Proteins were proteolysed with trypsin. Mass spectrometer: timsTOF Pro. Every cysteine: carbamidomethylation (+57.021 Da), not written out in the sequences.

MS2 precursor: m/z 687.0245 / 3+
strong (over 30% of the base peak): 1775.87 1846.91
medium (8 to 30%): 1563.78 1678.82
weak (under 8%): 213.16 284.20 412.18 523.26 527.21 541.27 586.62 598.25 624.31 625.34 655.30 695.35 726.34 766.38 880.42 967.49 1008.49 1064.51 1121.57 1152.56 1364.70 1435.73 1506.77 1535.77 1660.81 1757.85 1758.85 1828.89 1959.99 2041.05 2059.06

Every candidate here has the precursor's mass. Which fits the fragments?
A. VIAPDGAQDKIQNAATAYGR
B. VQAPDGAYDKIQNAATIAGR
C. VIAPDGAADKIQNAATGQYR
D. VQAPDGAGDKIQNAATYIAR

The answer is VIAPDGAADKIQNAATGQYR, option C.

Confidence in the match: 99%
Identified fragments: 523.26 y4, 624.31 y5, 695.35 y6, 766.38 y7, 880.42 y8, 1008.49 y9, 1121.57 y10, 625.34 y11^2, 1506.77 y14, 1563.78 y15, 1678.82 y16, 1775.87 y17, 1846.91 y18, 1959.99 y19, 213.16 b2, 284.20 b3, 1364.70 b14, 1660.81 y16-18, 1757.85 y17-18, 1758.85 y17-17, 1828.89 y18-18, 2059.06 precursor, 412.18 int(PDGAA), 527.21 int(PDGAAD)